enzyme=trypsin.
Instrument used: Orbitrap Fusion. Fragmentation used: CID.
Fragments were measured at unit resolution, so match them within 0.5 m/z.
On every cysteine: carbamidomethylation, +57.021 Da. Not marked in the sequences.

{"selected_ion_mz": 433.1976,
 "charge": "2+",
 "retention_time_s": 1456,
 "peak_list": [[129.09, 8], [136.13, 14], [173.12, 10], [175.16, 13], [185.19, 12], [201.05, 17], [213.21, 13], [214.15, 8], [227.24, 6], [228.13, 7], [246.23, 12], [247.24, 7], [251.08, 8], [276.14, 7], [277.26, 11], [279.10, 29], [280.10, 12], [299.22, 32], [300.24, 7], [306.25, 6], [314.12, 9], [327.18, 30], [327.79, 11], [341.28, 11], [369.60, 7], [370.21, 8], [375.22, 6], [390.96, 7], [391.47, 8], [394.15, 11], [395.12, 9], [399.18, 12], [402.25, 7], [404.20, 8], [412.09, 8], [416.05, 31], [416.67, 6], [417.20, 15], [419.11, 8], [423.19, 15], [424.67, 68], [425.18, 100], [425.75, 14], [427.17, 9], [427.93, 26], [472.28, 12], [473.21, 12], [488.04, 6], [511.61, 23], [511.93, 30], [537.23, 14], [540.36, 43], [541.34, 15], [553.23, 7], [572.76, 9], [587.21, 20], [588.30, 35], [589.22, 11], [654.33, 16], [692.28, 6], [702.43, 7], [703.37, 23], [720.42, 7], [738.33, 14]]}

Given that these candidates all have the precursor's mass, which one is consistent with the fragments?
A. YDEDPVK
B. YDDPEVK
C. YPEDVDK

YDDPEVK, choice B. Matched b and y ions by option: 4 for A, 7 for B and 1 for C.

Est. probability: 98%
Peak identities: precursor-NH3++ = 425.18, precursor-H2O++ = 424.67, b2 = 279.10, y5 = 587.21, b4-H2O = 473.21, y4 = 472.28, y2 = 246.23, b3 = 394.15, a2 = 251.08, y1-H2O = 129.09, y6 = 702.43, y3 = 375.22